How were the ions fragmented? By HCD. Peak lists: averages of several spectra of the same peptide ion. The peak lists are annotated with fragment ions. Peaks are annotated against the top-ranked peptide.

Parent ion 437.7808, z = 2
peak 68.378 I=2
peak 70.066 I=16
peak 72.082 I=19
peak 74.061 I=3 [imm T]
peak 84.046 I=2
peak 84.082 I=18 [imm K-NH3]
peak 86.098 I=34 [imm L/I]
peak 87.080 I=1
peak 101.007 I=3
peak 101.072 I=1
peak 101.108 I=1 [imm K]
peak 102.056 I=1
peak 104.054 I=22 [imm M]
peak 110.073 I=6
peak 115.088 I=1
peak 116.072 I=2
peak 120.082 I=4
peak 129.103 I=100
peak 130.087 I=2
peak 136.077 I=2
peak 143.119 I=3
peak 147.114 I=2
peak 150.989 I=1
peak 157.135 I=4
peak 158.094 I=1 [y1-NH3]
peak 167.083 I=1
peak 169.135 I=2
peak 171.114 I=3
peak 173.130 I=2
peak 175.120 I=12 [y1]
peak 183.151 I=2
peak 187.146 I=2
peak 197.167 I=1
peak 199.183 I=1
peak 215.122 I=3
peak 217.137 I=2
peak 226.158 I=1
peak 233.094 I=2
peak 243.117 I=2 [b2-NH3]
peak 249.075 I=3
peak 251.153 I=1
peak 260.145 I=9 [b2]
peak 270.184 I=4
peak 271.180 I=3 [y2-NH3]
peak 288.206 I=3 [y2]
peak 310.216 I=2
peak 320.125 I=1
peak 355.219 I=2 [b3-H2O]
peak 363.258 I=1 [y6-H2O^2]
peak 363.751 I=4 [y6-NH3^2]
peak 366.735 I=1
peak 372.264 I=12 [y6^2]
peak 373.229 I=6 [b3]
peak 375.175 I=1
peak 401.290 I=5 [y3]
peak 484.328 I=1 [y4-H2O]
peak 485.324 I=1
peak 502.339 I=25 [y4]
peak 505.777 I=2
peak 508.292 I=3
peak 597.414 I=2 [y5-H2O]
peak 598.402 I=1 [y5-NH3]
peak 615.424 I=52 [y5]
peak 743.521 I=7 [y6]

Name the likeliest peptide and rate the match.
MKLTIIR
Reliability: 0.99

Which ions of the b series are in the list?
b2 and b3.